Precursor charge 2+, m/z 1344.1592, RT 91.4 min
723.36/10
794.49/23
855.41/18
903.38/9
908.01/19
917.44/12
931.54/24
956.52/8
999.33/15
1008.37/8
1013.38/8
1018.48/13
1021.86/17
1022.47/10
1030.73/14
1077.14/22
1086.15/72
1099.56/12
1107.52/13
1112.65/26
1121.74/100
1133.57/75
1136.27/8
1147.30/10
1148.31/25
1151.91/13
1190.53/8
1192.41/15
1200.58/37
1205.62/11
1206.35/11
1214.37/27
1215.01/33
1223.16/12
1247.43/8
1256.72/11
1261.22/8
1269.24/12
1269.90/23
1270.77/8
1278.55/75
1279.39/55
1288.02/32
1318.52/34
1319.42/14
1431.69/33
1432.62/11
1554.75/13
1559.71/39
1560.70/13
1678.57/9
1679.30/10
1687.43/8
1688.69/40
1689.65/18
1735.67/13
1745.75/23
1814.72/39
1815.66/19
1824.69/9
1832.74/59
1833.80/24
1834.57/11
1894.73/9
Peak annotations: 855.41 y7; 999.33 y9; 1256.72 y11; 1554.75 y14; 1148.31 y21++; 723.36 b4; 794.49 b5; 931.54 b6; 1018.48 b7; 1133.57 b8; 1190.53 b9; 1318.52 b10; 1431.69 b11; 1559.71 b12; 1688.69 b13; 1745.75 b14; 1832.74 b15; 1086.15 b18++; 1121.74 b19++; 1278.55 b21++; 1814.72 b15-H2O; 903.38 a6; 1319.42 b10 13C; 1432.62 b11 13C; 1560.70 b12 13C; 1689.65 b13 13C; 1815.66 b15-H2O 13C; 1833.80 b15 13C
Sequences that fit:
1. [+229.1629]-YLC[+57.0215]GAHSDGQLQEGSPIQAWQL, 0.99
Elemental formula: C115[13C]4H180N31[15N]O37S; Theoretical neutral mass: 2686.3012 Da; Error: +1.0 ppm; Backbone bonds with an ion: 16 of 21; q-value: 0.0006; Protein: Polymeric immunoglobulin receptor (PIGR, P01833); Position in protein: 323-344; Organism: Homo sapiens; Cleavage: one end was not made by the enzyme

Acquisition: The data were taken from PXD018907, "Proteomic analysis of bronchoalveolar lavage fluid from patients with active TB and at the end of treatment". Organism of origin: Homo sapiens. Sample details: material: bronchoalveolar lavage fluid supernatant; mixed groups: active TB pretreatment and end of treatment in one TMT set; extract: albumin and IgG depleted, C18 StageTip fractionated peptides; fraction: fraction 4. The proteins had been digested by trypsin. Spectra were acquired by CID fragmentation; the instrument was Orbitrap Fusion Lumos. Fragment tolerance: 0.5 m/z.